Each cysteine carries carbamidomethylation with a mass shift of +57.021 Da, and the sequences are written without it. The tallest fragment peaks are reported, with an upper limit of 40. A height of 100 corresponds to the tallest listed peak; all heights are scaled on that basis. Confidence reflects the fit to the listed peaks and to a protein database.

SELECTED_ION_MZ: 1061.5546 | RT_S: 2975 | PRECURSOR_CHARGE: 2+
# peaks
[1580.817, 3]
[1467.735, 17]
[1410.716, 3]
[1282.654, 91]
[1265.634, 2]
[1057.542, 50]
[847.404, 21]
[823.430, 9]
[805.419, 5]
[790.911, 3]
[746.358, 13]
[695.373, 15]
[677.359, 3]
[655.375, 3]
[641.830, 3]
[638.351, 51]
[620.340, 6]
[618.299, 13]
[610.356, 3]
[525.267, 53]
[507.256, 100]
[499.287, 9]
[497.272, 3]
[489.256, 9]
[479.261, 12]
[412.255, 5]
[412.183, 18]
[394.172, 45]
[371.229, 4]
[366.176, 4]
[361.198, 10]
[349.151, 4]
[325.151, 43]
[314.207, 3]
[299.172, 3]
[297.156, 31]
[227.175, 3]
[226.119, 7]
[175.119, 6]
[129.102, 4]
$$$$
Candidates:
* QGGVSLLGQPQPLTQEQWR 0.99
Calculated monoisotopic mass: 2121.0967 Da
Precursor error: -1.0 ppm
Bond coverage: 11 of 18
Neutral mass: 2121.095 Da
Order taken from the database: Q1-L6, P10-Q11, P12-L13
Fragment assignments: 175.119 is y1+ | 361.198 is y2+ | 489.256 is y3+ | 618.299 is y4+ | 746.358 is y5+ | 847.404 is y6+ | 1057.542 is y8+ | 1282.654 is y10+ | 641.830 is y10++ | 1410.716 is y11+ | 1467.735 is y12+ | 1580.817 is y13+ | 790.911 is y13++ | 655.375 is b7+ | 1265.634 is y10-NH3+ | 325.151 is b4-NH3+ | 412.183 is b5-NH3+ | 525.267 is b6-NH3+ | 638.351 is b7-NH3+ | 695.373 is b8-NH3+ | 823.430 is b9-NH3+ | 226.119 is QP internal | 227.175 is LL internal | 299.172 is LGQ internal | 314.207 is SLL internal | 371.229 is SLLG internal | 412.255 is LLGQ internal

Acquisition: Sample organism: Homo sapiens. For digestion, trypsin was used. Fragmentation used: HCD.